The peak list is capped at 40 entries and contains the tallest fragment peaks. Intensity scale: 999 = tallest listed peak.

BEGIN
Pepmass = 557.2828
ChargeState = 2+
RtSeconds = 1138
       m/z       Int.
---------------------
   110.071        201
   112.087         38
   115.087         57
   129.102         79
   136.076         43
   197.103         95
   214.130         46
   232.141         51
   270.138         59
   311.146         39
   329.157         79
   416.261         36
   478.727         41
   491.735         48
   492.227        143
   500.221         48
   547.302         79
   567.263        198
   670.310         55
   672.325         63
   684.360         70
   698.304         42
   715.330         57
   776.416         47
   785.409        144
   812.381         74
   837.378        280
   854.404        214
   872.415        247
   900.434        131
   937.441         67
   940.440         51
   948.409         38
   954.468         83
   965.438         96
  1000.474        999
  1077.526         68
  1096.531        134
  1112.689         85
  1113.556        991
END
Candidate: GRDTHMRQI (0.99)
Calculated mass: 1112.5509 Da
Cleavages seen: 7 of 8
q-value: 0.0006
Protein match: Anaphase-promoting complex subunit 10 (ANAPC10, Q9UM13)
Protein positions: 148-156
Measured neutral mass: 1112.551 Da
Order taken from the database: G1-R2
Annotated peaks: 416.261 (y3), 547.302 (y4), 684.360 (y5), 785.409 (y6), 900.434 (y7), 214.130 (b2), 329.157 (b3), 567.263 (b5), 698.304 (b6), 854.404 (b7), 491.735 (b8 2+), 197.103 (b2-NH3), 311.146 (b3-H2O), 837.378 (b7-NH3), 965.438 (b8-NH3), 670.310 (a6), 1113.556 (parent), 110.071 (immonium H), 112.087 (immonium R-NH3)

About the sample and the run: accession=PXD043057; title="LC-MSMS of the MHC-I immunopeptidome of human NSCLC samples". The analysed material came from Homo sapiens. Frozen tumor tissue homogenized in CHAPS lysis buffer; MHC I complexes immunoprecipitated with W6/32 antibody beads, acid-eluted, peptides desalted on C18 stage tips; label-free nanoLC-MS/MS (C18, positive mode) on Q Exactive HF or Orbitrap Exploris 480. The sample: material: lung tumor tissue; clinical group: non-small cell lung carcinoma; extract: MHC class I immunoprecipitation (W6/32), eluted peptides. Digestion protocol: none (no protease).